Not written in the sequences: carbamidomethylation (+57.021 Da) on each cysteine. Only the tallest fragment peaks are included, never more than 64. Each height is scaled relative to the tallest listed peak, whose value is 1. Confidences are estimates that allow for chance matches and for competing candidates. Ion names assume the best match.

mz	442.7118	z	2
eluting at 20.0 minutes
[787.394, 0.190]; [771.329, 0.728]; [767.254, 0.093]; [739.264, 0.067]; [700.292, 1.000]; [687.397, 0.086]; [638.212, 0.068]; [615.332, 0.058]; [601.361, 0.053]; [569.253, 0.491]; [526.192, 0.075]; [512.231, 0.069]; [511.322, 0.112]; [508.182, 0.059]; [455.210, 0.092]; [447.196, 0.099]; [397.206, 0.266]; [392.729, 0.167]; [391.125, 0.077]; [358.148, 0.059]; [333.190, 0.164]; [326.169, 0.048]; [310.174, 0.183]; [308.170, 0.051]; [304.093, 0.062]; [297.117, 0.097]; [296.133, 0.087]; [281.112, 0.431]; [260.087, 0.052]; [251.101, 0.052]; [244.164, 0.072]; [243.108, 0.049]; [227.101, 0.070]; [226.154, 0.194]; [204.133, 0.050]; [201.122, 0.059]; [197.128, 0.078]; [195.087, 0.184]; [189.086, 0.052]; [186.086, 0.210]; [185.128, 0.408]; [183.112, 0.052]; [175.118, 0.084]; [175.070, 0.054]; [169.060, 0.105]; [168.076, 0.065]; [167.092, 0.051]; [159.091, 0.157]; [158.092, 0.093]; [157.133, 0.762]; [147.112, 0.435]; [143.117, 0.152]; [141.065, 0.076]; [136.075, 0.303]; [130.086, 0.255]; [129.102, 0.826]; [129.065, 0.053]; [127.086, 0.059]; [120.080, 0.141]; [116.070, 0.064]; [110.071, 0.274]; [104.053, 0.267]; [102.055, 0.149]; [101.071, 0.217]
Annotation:
147.11 y1
310.17 y2
397.21 y3
512.23 y4
569.25 y5
700.29 y6
771.33 y7
185.13 b2
129.10 y1-H2O
130.09 y1-NH3
157.13 a2
251.10 internal-SY
260.09 internal-GDS
304.09 internal-MGD
391.13 internal-MGDS
104.05 Imm-M
136.08 Imm-Y
Possible identities:
#1 LAMGDSYK	very strong
Chemical formula: C38H61N9O13S
Monoisotopic mass: 883.4110 Da
Bond coverage: 7 of 7
Protein: beta-N-acetylhexosaminidase (LOC116300351, A0A6P8IF06)
Location: 467-474
Observed mass: 883.409 Da
Stretches of unproven order: none

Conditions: Sample source (organism): Actinia fragacea. Sample details: extract: SDT buffer protein extract, trypsin digest. Protein digestion was performed with trypsin. Instrument = Q Exactive HF; fragmentation = HCD.